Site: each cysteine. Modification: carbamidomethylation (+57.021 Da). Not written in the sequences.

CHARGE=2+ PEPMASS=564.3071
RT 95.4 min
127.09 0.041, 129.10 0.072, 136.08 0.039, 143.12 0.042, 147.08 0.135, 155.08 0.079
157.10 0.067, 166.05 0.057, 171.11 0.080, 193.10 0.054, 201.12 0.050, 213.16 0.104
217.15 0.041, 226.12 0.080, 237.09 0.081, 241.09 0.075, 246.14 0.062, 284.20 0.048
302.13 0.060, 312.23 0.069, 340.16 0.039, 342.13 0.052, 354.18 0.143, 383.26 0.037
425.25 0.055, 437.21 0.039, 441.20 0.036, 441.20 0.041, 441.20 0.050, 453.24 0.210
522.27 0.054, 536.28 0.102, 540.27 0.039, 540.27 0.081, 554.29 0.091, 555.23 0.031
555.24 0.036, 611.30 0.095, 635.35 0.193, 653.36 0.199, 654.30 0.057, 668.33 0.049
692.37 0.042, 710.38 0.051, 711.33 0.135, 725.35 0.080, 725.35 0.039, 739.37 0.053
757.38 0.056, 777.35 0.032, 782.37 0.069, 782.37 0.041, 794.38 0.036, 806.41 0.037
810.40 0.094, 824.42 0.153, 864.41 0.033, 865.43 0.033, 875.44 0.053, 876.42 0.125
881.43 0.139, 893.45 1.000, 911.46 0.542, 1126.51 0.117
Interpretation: GPAGAVTVGNSVV
How sure: very strong, 98%
Other contenders: none close
Molecular formula: C48H82N14O17
Monoisotopic mass: 1126.5982 Da
Order not fixed by the main ion series: G1-P2, G4-A5
What each peak is:
- a2, 127.09
- internal VG-CO, 129.10
- internal AV-CO, 143.12
- b2, 155.08
- internal VG, 157.10
- internal AV, 171.11
- internal VT, 201.12
- y2, 217.15
- b3, 226.12
- b5, 354.18
- a6, 425.25
- b6, 453.24
- b7-H2O, 536.28
- b7, 554.29
- b8-H2O, 635.35
- b8, 653.36
- b9-H2O, 692.37
- b9, 710.38
- b10-H2O, 806.41
- b10, 824.42
- b11-H2O, 893.45
- b11, 911.46

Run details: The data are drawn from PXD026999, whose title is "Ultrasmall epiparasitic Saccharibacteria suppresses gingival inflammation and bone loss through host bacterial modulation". The biological material was derived from Schaalia odontolytica. The study asks how association with the ultrasmall epibiont Saccharibacteria (TM7) changes its host bacterium Schaalia odontolytica XH001 and its ability to induce periodontal inflammation. Cell wall proteomes of XH001 cultures with and without the TM7 epibiont (5 biological replicates each) were compared by nanoLC-MS/MS. Recorded for this sample: material: cell wall; medium: brain heart infusion (BHI) broth; time: 24 h growth; extract: mutanolysin-released cell wall proteins. The digesting enzyme was trypsin. Run on Orbitrap Fusion.